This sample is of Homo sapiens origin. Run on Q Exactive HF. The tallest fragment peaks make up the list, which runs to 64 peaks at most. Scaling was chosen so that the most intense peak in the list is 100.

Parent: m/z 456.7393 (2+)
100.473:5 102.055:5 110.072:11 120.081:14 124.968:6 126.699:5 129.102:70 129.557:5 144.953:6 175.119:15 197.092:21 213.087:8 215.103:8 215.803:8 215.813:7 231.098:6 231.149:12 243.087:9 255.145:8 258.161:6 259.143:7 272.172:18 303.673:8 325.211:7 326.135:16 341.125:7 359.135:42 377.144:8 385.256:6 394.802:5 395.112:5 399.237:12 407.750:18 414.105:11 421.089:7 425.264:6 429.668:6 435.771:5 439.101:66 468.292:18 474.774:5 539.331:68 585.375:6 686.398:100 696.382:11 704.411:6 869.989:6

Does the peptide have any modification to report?
Yes. Mods: phosphorylation on T4.

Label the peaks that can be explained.
120.08 [immonium F]; 175.12 [y1]; 255.15 [y2-NH3]; 258.16 [b2-H2O]; 259.14 [b2-NH3]; 272.17 [y2]; 385.26 [y3]; 407.75 [precursor-H3PO4^2+]; 468.29 [y4-H3PO4]; 539.33 [y5-H3PO4]; 686.40 [y6-H3PO4]

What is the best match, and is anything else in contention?
KFAT[Phospho]LPR [firm, 99%]

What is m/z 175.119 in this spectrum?
The m/z 175.119 peak is y1, meaning the last residue (R), charge 1+.